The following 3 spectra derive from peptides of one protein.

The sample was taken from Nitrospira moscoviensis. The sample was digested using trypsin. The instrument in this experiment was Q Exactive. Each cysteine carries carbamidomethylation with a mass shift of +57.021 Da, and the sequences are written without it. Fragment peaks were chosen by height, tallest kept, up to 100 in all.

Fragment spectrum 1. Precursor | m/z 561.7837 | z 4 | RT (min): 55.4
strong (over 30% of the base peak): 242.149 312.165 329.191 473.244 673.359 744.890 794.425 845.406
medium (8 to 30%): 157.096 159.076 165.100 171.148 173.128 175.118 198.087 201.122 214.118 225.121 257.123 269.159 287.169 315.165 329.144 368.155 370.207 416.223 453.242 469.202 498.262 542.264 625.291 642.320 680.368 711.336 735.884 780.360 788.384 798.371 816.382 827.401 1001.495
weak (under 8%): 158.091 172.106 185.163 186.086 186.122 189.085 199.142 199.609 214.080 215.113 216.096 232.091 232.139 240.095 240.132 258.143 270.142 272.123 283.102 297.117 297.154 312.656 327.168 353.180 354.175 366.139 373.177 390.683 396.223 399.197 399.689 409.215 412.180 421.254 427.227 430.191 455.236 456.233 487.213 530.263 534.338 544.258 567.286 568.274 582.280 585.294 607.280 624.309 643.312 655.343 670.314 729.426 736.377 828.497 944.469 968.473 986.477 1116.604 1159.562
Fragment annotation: y1+ at 175.118, y2+ at 232.139, y3+ at 329.191, y3++ at 165.100, y4+ at 416.223, y5+ at 473.244, y7+ at 673.359, y8+ at 788.384, y9+ at 845.406, y10+ at 944.469, y11+ at 1001.495, y13+ at 1159.562, b2+ at 242.149, b3+ at 370.207, b4+ at 427.227, b5+ at 498.262, b6+ at 585.294, b7+ at 642.320, b9+ at 816.382, b11+ at 986.477, y1-NH3+ at 158.091, y2-NH3+ at 215.113, y3-NH3+ at 312.165, y4-NH3+ at 399.197, y4-H2O++ at 199.609, y5-H2O+ at 455.236, y6-H2O+ at 542.264, y7-H2O+ at 655.343, y9-H2O+ at 827.401, b2-NH3+ at 225.121, b3-NH3+ at 353.180, b4-H2O+ at 409.215, b6-H2O+ at 567.286, b6-NH3+ at 568.274, b7-H2O+ at 624.309, b7-NH3+ at 625.291, b8-H2O+ at 711.336, b9-H2O+ at 798.371, b11-H2O+ at 968.473, int GV at 157.096, int AS at 159.076, int SL-CO at 173.128, int QG at 186.086, int GAS-H2O at 198.087, int SL at 201.122, int SGS-H2O at 214.080, int GVG at 214.118, int GAS at 216.096, int SGS at 232.091, int SLG-H2O at 240.132, int QQ at 257.123, int SLG at 258.143, int VGD at 272.123, int GVGT at 315.165, int GVGD at 329.144
ID: LQQGASGSSLGVGTGVGDISGSPGR - 0.99

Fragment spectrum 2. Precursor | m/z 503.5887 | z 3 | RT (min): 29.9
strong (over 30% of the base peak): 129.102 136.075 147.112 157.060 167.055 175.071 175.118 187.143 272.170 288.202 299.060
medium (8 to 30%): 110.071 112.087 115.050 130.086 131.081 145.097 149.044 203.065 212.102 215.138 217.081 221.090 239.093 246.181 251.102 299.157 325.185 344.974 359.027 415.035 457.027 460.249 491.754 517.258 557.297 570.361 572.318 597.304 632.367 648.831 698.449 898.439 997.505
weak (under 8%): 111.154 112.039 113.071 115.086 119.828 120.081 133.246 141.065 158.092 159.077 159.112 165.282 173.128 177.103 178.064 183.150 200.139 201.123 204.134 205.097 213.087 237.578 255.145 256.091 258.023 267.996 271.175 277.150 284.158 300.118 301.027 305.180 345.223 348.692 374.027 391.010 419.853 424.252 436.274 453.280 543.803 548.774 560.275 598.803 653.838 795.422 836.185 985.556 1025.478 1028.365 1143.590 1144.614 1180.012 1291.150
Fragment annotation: y1+ at 147.112, y2+ at 246.181, y5+ at 570.361, y6+ at 698.449, y9+ at 985.556, y10++ at 543.803, y11++ at 572.318, y12++ at 653.838, b2+ at 203.065, y1-H2O+ at 129.102, y1-NH3+ at 130.086, a2+ at 175.071, int PNL at 325.185, int PNLV at 424.252, int KPNL at 453.280, imm(Y) at 136.075
ID: SDYGTDTAKPNLVK - 0.99

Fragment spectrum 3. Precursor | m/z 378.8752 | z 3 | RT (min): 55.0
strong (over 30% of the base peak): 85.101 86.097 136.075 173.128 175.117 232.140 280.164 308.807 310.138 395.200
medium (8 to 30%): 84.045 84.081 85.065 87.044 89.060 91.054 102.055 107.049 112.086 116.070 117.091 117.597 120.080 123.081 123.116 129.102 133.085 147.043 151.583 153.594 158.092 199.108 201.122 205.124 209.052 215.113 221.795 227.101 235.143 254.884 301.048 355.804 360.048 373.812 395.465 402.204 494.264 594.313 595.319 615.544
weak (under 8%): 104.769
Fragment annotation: y1+ at 175.117, y2+ at 232.140, y3+ at 395.200, y4+ at 494.264, y5+ at 595.319, b2+ at 201.122, y1-NH3+ at 158.092, y2-NH3+ at 215.113, y7-H2O++ at 402.204, a2+ at 173.128, int PE-CO at 199.108, int PE at 227.101, imm(E-H2O) at 84.045, imm(L/I) at 86.097, imm(E) at 102.055, imm(R-NH3) at 112.086, imm(Y) at 136.075
ID: LSLPETVYGR - 0.99

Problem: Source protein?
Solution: Uncharacterized protein (NITMOv2_1768, A0A0K2GB67).

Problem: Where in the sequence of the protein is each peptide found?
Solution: LQQGASGSSLGVGTGVGDISGSPGR (26-50), LSLPETVYGR (63-72), SDYGTDTAKPNLVK (232-245).

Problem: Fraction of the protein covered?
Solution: 49/248 residues (20%).